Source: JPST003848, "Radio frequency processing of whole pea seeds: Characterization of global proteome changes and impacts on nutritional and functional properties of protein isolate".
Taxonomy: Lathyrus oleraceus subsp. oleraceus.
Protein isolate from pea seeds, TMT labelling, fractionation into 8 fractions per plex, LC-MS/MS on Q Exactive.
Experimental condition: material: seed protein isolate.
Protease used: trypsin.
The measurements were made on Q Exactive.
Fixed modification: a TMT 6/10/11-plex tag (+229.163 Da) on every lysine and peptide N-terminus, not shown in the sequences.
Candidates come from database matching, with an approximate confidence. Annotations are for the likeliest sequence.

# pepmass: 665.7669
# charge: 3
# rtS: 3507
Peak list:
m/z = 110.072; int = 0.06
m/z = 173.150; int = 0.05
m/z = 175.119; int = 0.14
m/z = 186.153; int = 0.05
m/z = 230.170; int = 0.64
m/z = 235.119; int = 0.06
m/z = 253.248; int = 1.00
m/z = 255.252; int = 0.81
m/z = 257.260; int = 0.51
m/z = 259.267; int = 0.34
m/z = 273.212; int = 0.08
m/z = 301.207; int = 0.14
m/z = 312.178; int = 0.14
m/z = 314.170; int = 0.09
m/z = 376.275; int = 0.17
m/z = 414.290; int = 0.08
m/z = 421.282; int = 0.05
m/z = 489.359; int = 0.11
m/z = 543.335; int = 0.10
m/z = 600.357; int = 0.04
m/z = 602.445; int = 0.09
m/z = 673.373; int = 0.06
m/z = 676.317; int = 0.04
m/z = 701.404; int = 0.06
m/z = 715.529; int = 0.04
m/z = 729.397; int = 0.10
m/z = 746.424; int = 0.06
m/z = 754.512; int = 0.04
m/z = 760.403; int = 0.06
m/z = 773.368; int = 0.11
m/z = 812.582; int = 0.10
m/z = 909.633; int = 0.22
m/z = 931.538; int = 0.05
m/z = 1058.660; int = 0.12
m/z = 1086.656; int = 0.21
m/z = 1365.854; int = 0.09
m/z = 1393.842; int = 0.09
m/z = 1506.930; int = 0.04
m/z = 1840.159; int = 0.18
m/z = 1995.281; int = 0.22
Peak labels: 230.170 -> tag ion, 273.212 -> a1, 301.207 -> b1, 376.275 -> y1, 414.290 -> b2, 421.282 -> int. PPLL, 489.359 -> y2, 543.335 -> b3, 600.357 -> b4, 602.445 -> y3, 673.373 -> int. EGEK, 701.404 -> a5, 715.529 -> y4, 729.397 -> b5, 812.582 -> y5, 909.633 -> y6, 1058.660 -> a6, 1086.656 -> b6, 1365.854 -> a9, 1393.842 -> b9, 1506.930 -> b10, 1995.281 -> p
Rank 1: AIEGEKPPLLLK
Estimated confidence: confident, 99%
Modifications: only the fixed ones
Chemical formula: C85[13C]12H166N17[15N]3O23
Mass error: +2.0 ppm
Explained intensity: 43%
Backbone bonds with an ion: 11 of 11
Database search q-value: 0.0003
Protein: Peptidase S9 prolyl oligopeptidase catalytic domain-containing protein (KIW84_054972, A0A9D4WX24)
Protein positions: 499-510
Residues the ladder does not order: none